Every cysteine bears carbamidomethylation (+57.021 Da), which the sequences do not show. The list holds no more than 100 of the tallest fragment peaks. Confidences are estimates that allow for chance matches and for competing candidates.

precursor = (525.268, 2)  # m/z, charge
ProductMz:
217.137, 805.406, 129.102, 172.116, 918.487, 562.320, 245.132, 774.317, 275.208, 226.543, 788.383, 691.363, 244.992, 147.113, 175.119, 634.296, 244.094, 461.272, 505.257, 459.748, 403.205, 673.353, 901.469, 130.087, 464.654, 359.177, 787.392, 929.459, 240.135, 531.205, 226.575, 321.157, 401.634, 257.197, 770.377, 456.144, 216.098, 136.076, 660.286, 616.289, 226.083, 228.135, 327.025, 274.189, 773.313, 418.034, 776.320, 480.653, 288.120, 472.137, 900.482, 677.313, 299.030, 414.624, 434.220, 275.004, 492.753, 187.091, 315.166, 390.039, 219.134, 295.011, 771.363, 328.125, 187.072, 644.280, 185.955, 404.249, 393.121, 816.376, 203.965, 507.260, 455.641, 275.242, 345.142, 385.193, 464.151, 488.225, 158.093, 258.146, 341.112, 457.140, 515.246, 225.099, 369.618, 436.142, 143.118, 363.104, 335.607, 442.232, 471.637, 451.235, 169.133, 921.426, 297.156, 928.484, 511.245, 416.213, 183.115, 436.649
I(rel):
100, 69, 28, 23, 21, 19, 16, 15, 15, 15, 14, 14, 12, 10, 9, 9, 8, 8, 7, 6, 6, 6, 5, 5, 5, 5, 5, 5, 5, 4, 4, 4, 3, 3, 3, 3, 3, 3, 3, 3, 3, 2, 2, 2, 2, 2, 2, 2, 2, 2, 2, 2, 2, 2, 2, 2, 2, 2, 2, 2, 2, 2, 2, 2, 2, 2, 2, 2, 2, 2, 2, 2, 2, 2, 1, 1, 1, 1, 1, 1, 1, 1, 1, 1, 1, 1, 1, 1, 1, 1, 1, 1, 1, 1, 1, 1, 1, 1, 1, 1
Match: MLNETGEKK
Match probability: 99%
Mods: none
Chemical formula: C43H76N12O16S
Monoisotopic mass: 1048.5223 Da
Backbone bonds with an ion: 8 of 8
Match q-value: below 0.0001
Species: Fervidobacterium pennivorans
Measured neutral mass: 1048.521 Da
Explained peaks: [(147.113, "y1"), (275.208, "y2"), (404.249, "y3"), (461.272, "y4"), (562.320, "y5"), (691.363, "y6"), (805.406, "y7"), (403.205, "y7 2+"), (918.487, "y8"), (459.748, "y8 2+"), (245.132, "b2"), (359.177, "b3"), (129.102, "y1-H2O"), (130.087, "y1-NH3"), (257.197, "y2-H2O"), (673.353, "y6-H2O"), (787.392, "y7-H2O"), (788.383, "y7-NH3"), (900.482, "y8-H2O"), (901.469, "y8-NH3"), (451.235, "y8-NH3 2+"), (217.137, "a2"), (187.072, "int. GE"), (216.098, "int. NE-CO"), (226.083, "int. NE-H2O"), (228.135, "int. LN"), (240.135, "int. EK-H2O"), (244.094, "int. NE"), (258.146, "int. EK"), (288.120, "int. ETG"), (297.156, "int. GEK-H2O"), (315.166, "int. GEK"), (345.142, "int. NET"), (416.213, "int. TGEK")]

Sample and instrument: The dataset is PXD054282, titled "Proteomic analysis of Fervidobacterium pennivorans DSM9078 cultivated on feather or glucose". Sample from Fervidobacterium pennivorans DSM 9078. The sample: strain: DSM 9078; genome: CP003260. Proteins were proteolysed with trypsin. Instrument used: Orbitrap Exploris 480.